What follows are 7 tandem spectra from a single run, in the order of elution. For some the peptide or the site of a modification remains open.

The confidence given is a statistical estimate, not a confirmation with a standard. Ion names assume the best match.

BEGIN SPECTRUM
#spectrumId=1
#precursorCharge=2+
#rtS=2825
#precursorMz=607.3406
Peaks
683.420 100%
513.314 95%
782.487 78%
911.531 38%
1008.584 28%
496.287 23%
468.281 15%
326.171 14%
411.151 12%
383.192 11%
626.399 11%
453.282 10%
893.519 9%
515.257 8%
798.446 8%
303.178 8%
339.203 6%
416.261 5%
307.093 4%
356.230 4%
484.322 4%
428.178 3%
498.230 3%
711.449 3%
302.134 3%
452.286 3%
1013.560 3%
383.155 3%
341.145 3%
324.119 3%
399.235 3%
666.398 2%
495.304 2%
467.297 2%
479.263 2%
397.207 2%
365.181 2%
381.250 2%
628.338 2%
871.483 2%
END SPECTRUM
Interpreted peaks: y4 = 515.257; y5 +L = 628.338; y7 +GL = 798.446; y8 +I = 911.531; b3 +TAE = 302.134; y4-NH3 = 498.230; y8-H2O = 893.519; b4-H2O = 397.207
Top candidate: TAEIGLLPQDR with an M+1 precursor - 50%
Neutral mass: 1212.667 Da (M+1 peak)

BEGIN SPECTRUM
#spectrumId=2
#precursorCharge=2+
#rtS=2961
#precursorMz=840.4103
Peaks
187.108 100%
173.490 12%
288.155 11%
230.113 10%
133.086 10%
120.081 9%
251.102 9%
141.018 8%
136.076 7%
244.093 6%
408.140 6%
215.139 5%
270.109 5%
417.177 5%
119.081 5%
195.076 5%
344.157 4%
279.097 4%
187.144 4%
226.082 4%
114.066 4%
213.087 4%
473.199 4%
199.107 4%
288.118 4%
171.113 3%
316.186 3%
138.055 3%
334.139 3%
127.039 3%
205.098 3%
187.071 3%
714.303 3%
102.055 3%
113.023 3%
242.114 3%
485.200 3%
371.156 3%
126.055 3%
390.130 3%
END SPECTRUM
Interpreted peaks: y2 +PA = 187.108; y3 +T = 288.155; b2 +TQ = 230.113; b3 +N = 344.157; b4 +E = 473.199; b2-NH3 = 213.087; b7-H2O = 714.303; internal TP-CO = 171.113; internal GE = 187.071; internal TI-CO = 187.144; internal TP = 199.107; internal FG = 205.098; internal TI = 215.139; internal NE-H2O = 226.082; internal NE = 244.093; internal GET-H2O = 270.109; internal GET = 288.118; internal TIT = 316.186; internal FGE = 334.139; immonium E = 102.055; immonium F = 120.081
Top candidate: TQNESTAIFGETITPA - 80%
Neutral mass: 1678.806 Da

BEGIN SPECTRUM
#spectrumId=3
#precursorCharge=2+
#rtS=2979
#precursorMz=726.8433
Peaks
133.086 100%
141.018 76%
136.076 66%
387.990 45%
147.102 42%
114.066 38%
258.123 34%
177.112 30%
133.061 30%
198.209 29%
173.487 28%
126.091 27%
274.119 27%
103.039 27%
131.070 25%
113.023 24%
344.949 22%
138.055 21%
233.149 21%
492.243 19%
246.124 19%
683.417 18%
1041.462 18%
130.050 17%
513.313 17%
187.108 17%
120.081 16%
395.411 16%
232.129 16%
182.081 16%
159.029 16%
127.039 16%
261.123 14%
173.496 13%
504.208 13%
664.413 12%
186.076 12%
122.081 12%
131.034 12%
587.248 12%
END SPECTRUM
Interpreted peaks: y1 +N = 133.061; y2 +V = 232.129; y4 +PY = 492.243; b2 +WA = 258.123; b9-NH3 = 1041.462; immonium Y = 136.076
Top candidate: WAVPDYQTPYVN - 65%
Neutral mass: 1451.672 Da

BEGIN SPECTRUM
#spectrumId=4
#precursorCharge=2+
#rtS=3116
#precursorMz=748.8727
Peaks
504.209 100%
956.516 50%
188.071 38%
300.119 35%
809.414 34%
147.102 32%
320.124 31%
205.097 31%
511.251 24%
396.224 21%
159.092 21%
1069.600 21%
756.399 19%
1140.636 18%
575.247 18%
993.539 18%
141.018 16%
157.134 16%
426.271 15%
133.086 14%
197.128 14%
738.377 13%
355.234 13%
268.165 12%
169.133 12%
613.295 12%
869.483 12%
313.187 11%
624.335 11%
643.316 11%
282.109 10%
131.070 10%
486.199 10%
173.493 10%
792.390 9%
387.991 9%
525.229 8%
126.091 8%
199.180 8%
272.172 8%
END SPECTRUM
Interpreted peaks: y1 +W = 205.097; y2 +D = 320.124; y4 +PS = 504.209; y5 +A = 575.247; b10 = 993.539; y4-H2O = 486.199; a2 = 157.134; internal PVA = 268.165; internal PSD-H2O = 282.109; internal PSD = 300.119; internal PVAQ = 396.224; internal PVAQD = 511.251; internal PVAQDL = 624.335; immonium W = 159.092
Top candidate: AIPVAQDLNAPSDW - 85%; AIPVAQDNLAPSDW - 5%
Mods: none
Molecular formula: C67H101N17O22
Precursor error: +0.1 ppm
Neutral mass: 1495.731 Da
Specificity: one end was not made by the enzyme

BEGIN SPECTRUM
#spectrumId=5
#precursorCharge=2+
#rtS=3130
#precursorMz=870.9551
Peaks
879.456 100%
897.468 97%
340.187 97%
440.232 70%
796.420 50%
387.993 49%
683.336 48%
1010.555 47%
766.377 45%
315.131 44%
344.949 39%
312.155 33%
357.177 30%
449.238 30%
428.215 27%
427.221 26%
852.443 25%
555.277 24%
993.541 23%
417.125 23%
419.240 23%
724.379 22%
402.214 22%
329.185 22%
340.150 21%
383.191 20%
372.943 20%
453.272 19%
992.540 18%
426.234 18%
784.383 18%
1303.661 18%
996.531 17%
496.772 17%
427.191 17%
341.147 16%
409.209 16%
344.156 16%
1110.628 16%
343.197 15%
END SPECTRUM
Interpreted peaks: b3 +IPE = 340.187; b4 +L = 453.272; b7 +SQQ = 796.420; b8 +T = 897.468; b9 +L = 1010.555; b8-H2O = 879.456; b9-H2O = 992.540; internal NEA = 315.131; internal LSQ = 329.185; internal QTL = 343.197; internal SQQ = 344.156; internal LNE = 357.177; internal PELS = 427.221; internal ALNE = 428.215; internal PELSQ = 555.277; internal PELSQQ = 683.336
Top candidate: IPELSQQTLVALNEAD - 85%
Mods: none
Molecular formula: C75H125N19O28
Precursor error: +0.9 ppm
Neutral mass: 1739.896 Da
Specificity: one end was not made by the enzyme

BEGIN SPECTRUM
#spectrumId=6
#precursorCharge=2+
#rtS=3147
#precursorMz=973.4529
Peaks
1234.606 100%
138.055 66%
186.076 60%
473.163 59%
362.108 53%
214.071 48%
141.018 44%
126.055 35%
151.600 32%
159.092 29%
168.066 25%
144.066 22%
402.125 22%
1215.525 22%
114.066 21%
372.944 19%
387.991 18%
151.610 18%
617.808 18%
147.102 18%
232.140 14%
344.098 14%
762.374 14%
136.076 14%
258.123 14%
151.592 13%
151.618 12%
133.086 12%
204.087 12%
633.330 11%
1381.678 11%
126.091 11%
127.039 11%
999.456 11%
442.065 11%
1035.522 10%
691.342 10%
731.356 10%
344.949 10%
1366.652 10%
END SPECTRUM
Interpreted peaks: y7 = 731.356; b9 = 999.456; b11 +SE = 1215.525; immonium W = 159.092
Top candidate: THFEGINAESEPVGAWAM - 55%
Neutral mass: 1944.891 Da

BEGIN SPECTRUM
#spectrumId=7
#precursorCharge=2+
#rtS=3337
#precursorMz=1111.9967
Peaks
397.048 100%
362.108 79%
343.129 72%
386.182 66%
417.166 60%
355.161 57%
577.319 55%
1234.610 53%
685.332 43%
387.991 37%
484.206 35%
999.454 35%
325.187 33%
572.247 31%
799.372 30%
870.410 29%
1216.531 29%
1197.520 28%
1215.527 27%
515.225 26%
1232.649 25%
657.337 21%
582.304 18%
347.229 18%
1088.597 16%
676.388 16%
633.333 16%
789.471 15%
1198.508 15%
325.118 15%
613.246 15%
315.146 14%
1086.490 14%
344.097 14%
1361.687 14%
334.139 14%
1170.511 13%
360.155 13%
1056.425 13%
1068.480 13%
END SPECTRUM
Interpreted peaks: b3 +THF = 386.182; b4 +E = 515.225; b5 +G = 572.247; b6 +I = 685.332; b7 +N = 799.372; b8 +A = 870.410; b9 +E = 999.454; b10 +S = 1086.490; b11 +E = 1215.527; b10-H2O = 1068.480; b11-H2O = 1197.520; b11-NH3 = 1198.508; a6 = 657.337; internal GAW = 315.146; internal PVGA = 325.187; internal FEG = 334.139; internal PVGAWA = 582.304; b11 isotope = 1216.531
Top candidate: THFEGINAESEPVGAWAMNY - 90%
Mods: none
Molecular formula: C99H139N25O32S
Precursor error: +2.2 ppm
Neutral mass: 2221.979 Da
Specificity: one end was not made by the enzyme

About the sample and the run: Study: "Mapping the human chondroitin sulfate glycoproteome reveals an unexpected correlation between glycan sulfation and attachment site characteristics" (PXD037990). The sample was digested using trypsin. For these measurements the instrument was Orbitrap Fusion and fragmentation was done by HCD.